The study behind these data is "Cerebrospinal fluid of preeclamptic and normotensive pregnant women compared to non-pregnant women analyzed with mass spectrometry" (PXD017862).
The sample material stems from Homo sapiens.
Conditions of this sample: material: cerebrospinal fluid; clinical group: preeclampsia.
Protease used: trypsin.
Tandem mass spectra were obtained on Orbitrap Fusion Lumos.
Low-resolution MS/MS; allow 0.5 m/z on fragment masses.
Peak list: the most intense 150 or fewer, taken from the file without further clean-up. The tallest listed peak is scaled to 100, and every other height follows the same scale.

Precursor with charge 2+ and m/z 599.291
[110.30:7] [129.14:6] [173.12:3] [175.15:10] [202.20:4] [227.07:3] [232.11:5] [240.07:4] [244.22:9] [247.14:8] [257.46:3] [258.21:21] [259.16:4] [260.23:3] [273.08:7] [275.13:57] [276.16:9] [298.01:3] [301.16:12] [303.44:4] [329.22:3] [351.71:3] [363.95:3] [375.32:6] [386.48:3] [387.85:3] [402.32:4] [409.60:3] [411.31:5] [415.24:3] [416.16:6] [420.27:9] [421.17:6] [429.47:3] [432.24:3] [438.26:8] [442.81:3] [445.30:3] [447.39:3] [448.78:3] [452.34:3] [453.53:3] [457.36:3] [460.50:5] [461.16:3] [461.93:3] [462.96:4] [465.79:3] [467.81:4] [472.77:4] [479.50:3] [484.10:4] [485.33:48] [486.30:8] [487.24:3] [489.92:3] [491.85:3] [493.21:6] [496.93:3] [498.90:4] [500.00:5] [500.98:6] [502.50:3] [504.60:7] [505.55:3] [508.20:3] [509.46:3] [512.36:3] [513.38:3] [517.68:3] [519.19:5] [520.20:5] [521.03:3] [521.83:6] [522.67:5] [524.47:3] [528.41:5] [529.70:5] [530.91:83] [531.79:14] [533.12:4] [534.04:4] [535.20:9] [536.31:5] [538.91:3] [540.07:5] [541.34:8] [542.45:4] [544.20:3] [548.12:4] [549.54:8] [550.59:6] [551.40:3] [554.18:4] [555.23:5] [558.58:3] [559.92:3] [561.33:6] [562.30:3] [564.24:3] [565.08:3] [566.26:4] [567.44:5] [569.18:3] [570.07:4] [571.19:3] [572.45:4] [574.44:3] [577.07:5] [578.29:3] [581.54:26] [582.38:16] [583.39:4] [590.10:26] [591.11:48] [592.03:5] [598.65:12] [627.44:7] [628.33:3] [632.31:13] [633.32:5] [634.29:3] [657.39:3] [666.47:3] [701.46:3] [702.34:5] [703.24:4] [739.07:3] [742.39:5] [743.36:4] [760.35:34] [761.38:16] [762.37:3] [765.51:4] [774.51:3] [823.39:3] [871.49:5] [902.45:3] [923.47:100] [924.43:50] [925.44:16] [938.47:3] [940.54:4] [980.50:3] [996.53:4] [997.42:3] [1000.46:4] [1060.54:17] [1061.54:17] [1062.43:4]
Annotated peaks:
y1 +R	175.15
y3 +SL	375.32
y5 +GE	561.33
y6 +A	632.31
y7 +Q	760.35
y8 +Y	923.47
y9 +H	1060.54
y9^2	530.91
b2 +HH	275.13
b3 +Y	438.26
b4 +Q	566.26
b7 +AGE	823.39
y7-18	742.39
b3-18	420.27
a2	247.14
precursor-18^2	590.10
precursor-17^2	591.11
y5 isotope	562.30
y6 isotope	633.32
y7 isotope	761.38
y8 isotope	924.43
What it could be:
1. HHYQAGESLR (confidence 0.99)
PTMs: none | Molecular formula: C51H76N18O16 | Theoretical neutral mass: 1196.5687 Da | Backbone bonds with an ion: 7 of 9 | Taxon: Homo sapiens | Observed mass: 1196.567 Da | Residues whose order the peaks leave open: G6-E7, S8-L9